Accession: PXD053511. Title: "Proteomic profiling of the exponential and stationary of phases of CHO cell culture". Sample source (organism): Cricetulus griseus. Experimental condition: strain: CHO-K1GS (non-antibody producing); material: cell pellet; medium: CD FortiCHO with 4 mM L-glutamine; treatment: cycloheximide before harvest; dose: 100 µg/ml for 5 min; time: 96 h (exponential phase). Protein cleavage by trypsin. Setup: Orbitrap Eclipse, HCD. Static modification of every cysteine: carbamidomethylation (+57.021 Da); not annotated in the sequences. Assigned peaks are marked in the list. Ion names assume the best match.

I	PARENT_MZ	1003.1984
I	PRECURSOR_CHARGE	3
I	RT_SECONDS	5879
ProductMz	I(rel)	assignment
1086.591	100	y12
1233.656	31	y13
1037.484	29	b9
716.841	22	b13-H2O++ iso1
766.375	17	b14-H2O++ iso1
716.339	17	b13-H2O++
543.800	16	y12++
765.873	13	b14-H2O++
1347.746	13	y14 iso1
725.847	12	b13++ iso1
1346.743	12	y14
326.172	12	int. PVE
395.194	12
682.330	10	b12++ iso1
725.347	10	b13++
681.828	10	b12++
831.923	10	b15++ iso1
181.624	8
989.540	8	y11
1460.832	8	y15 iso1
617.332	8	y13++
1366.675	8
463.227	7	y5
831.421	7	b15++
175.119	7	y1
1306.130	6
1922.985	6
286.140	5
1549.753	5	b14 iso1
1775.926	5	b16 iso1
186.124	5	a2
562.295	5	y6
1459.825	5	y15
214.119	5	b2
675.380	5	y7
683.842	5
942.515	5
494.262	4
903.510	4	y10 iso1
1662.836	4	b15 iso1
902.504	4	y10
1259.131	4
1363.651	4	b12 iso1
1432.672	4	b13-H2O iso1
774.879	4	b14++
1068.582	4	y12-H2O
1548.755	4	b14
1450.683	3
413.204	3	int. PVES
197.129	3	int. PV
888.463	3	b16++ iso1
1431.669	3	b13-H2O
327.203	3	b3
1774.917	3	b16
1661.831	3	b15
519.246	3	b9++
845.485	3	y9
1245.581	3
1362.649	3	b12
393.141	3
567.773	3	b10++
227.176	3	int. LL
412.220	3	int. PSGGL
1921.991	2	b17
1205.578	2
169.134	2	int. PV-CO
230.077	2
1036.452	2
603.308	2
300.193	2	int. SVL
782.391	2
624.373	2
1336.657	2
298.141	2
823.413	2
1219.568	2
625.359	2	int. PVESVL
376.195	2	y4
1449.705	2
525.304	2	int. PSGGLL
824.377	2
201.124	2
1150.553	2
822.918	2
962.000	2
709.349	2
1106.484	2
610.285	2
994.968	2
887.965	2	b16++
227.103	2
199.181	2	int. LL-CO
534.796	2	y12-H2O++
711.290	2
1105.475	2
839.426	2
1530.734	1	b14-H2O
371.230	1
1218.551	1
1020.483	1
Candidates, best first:
* NVLCVEHGQPVESVLLFPSGGLLVSSGGR [near certain, 99%]
Modified residues: only the fixed ones | Formula: C132H215N37O41S | Monoisotopic mass: 3006.5597 Da | Precursor error: +4.5 ppm | Intensity explained: 81% | Bond coverage: 18 of 28 | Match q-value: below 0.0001 | Protein match: U3 small nucleolar RNA-associated protein 15 homolog (LOC100755487, A0A8C2M625) | Species: Cricetulus griseus